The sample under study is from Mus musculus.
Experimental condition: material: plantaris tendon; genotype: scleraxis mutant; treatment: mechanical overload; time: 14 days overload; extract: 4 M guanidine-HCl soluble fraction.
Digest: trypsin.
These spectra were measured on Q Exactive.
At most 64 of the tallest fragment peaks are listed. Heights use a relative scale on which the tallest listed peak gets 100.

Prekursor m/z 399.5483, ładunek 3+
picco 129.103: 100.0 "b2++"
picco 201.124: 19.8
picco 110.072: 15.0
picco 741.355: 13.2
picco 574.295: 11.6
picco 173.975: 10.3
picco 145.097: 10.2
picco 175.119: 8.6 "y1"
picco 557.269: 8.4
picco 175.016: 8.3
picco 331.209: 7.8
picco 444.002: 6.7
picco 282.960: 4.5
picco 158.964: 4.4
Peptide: KKFMMDQLR
Match probability: 90%
Calculated monoisotopic mass: 1195.6206 Da
Error: +2.1 ppm
Explained intensity: 47%
Taxon: Mus musculus
Observed mass: 1195.623 Da